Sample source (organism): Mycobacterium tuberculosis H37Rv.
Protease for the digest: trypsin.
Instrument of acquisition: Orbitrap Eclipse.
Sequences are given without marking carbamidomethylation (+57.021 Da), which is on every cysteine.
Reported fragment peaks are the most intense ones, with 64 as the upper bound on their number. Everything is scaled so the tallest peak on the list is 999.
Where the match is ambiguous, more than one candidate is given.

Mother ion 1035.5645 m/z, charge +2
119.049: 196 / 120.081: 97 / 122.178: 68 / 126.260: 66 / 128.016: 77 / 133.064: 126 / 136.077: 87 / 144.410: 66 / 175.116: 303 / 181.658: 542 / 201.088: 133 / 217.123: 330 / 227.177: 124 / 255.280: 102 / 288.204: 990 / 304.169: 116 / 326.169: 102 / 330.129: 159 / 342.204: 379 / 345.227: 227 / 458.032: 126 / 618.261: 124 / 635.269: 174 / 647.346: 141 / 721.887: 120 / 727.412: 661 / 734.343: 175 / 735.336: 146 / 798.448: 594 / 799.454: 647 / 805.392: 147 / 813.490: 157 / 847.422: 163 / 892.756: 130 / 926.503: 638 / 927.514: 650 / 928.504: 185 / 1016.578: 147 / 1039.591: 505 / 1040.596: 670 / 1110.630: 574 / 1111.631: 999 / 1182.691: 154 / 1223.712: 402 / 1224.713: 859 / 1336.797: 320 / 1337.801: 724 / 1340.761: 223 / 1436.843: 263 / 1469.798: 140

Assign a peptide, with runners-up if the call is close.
{"AEESAFVLLALQAPVAGDLR": 0.99}

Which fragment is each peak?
{"y2": 288.204, "y7": 727.412, "y8": 798.448, "y9": 926.503, "y10": 1039.591, "y11": 1110.630, "y12": 1223.712, "y13": 1336.797, "b2": 201.088, "b3": 330.129, "b6": 635.269, "b7": 734.343, "b8": 847.422, "immonium F": 120.081, "y9 13C": 927.514}

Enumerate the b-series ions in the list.
b2, b3, b6, b7 and b8.

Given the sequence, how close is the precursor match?
Calculated m/z 1035.5651 implies an error of -0.6 ppm.

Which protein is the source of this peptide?
Phosphate-specific transport system accessory protein PhoU homolog 2 (phoU2, P9WI95), residues 59 to 78.

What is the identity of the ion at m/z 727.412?
m/z 727.412 is due to y7, that is, the last 7 residues (PVAGDLR), charge 1+.